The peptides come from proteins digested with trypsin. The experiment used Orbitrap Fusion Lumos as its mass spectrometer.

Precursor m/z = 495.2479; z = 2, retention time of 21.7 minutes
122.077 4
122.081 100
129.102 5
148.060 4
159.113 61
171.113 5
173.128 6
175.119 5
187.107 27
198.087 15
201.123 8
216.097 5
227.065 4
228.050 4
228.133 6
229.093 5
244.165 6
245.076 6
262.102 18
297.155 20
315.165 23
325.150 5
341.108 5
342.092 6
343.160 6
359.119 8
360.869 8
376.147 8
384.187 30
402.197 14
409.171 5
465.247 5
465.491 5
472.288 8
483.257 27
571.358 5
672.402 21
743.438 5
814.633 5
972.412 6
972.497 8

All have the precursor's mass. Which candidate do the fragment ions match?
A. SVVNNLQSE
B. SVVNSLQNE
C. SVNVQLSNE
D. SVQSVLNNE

Option D: SVQSVLNNE.

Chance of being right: 0.99
Peak assignments: 148.060 -> y1, 159.113 -> a2, 187.107 -> b2, 198.087 -> internal QS-18, 216.097 -> internal QS, 228.133 -> internal VQ, 229.093 -> internal NN, 245.076 -> y2-17, 262.102 -> y2, 297.155 -> b3-18, 315.165 -> b3, 359.119 -> y3-17, 376.147 -> y3, 384.187 -> b4-18, 402.197 -> b4, 483.257 -> b5-18